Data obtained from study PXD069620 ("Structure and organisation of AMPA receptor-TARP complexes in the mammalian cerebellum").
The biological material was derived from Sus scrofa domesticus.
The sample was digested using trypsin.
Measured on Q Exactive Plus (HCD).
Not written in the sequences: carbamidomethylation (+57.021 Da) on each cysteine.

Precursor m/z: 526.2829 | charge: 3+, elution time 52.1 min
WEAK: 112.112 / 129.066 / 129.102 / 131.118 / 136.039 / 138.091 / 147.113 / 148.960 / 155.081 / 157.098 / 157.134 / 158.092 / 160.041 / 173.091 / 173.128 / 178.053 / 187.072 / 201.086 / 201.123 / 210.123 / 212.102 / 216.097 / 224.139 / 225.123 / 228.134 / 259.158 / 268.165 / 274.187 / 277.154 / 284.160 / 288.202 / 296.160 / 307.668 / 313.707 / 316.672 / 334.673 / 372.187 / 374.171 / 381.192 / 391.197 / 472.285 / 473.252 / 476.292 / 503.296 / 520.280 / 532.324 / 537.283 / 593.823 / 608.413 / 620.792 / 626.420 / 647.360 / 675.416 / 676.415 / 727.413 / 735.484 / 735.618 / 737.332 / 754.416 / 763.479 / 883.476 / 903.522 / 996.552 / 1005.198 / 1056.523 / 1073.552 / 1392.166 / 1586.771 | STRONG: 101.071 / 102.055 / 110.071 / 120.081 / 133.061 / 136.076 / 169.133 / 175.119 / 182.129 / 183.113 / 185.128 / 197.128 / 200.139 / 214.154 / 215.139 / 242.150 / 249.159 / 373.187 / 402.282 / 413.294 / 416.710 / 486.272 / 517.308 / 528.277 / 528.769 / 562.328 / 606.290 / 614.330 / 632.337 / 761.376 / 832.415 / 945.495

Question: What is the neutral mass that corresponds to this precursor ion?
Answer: Result 1575.827 Da; calc: (m/z − 1.00728) × 3.

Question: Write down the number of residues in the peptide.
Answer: Residues: 13.

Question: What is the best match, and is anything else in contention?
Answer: QVYIQLAEDDKVR (firm)

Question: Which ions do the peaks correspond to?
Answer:
Y immonium	136.076
y7	832.415
y6	761.376
y1	175.119
y9-NH3++	528.769
b5-H2O	614.330
a2	200.139
b8	945.495
internal YI-CO	249.159
b5	632.337
a1	101.071
internal IQ	242.150
y9-H2O++	528.277
E immonium	102.055
y4	517.308
b4-H2O	486.272
y7++	416.710
y3	402.282
internal IQ-CO	214.154
internal LA	185.128
b3-H2O	373.187
b2	228.134
internal AE	201.086
b2-H2O	210.123
internal LA-CO	157.134
y8++	473.252
y9-NH3	1056.523
y5++	316.672
y5-H2O++	307.668
precursor-H2O+++	520.280
y9	1073.552
internal YI	277.154
internal AE-CO	173.091
y9++	537.283
b6-H2O	727.413
y10++	593.823
y4++	259.158
b3-NH3	374.171
y6-H2O++	372.187
b3	391.197
y1-NH3	158.092
y6++	381.192
y2	274.187

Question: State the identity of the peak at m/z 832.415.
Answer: m/z 832.415 represents y7, namely the last 7 residues (AEDDKVR), charge 1+.